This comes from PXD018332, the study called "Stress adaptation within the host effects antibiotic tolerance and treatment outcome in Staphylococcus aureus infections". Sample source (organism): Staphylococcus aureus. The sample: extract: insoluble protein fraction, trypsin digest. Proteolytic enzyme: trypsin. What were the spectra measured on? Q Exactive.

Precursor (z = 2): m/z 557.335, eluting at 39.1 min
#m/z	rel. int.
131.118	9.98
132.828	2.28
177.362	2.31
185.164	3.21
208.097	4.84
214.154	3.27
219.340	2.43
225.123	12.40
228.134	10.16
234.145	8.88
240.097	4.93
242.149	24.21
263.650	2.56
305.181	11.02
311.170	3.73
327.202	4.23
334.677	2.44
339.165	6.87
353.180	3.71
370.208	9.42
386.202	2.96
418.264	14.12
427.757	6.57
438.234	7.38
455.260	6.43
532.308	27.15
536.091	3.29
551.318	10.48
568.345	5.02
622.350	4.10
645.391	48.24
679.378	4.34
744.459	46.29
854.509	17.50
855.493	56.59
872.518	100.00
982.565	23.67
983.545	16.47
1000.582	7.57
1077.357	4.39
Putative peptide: IQQVLNIASK 99%
Modified residues: none
Elemental formula: C49H88N14O15
Explained intensity: 85%
Bond coverage: 8 of 9
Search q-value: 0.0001
Protein's organism: Staphylococcus aureus
Fragment matches: 872.518: y8; 855.493: y8-NH3; 645.391: y6; 744.459: y7; 532.308: y5; 242.149: b2; 982.565: y9-H2O; 854.509: y8-H2O; 983.545: y9-NH3; 418.264: y4; 225.123: b2-NH3; 305.181: y3; 228.134: int. QV; 370.208: b3; 234.145: y2; 1000.582: y9; 427.757: y8-H2O(2+); 455.260: int. QVLN; 679.378: b6-NH3; 327.202: int. VLN; 353.180: b3-NH3; 214.154: a2; 386.202: int. NIAS